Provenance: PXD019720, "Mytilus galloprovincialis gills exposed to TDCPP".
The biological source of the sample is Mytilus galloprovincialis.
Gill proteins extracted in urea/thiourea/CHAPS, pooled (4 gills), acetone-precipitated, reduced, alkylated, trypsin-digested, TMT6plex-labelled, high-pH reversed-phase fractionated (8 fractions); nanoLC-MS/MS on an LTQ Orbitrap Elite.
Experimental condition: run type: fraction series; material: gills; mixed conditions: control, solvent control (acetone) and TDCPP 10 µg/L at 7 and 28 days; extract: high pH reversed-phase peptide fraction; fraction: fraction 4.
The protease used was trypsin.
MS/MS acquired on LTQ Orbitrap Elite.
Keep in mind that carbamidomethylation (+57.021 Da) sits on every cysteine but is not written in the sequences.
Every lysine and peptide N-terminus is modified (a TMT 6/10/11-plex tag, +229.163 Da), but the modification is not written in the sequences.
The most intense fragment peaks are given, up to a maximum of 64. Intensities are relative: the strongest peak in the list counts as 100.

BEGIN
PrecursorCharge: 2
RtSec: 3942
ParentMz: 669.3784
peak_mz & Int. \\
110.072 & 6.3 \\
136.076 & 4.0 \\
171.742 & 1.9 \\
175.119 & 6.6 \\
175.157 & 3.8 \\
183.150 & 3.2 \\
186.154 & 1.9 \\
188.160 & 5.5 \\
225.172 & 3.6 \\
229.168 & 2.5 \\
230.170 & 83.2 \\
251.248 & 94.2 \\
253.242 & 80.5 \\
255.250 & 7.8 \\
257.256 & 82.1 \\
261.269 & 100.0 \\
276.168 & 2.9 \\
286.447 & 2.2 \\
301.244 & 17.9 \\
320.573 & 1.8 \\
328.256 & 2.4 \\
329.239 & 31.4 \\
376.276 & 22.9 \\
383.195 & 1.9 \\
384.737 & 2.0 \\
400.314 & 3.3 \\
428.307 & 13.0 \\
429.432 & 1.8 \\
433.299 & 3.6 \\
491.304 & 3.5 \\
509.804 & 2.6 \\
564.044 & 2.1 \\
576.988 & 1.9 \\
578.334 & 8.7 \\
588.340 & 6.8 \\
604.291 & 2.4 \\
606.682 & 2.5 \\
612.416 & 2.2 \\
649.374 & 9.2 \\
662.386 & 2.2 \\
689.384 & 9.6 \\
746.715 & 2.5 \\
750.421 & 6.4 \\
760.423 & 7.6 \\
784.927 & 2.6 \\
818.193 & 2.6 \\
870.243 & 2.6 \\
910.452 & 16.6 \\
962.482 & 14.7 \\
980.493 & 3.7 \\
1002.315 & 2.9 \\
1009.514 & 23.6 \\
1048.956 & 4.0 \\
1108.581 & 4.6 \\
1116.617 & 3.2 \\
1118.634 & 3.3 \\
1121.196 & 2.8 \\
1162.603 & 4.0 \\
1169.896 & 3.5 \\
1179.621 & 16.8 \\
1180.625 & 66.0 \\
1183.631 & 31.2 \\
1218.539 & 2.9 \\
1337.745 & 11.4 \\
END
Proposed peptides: {"VVCTASDK": "very strong, 99%"}
Precursor mass error: -0.3 ppm; Backbone bonds with an ion: 7 of 7; Protein's organism: Mytilus galloprovincialis; Order taken from the database: none
Peak labels:
ion	m/z
cleaved tag	230.170
a1	301.244
b1	329.239
y1	376.276
a2	400.314
b2	428.307
y2	491.304
y3	578.334
b3	588.340
y4	649.374
b4	689.384
y5	750.421
b5	760.423
y6	910.452
b7	962.482
y7	1009.514
precursor	1337.745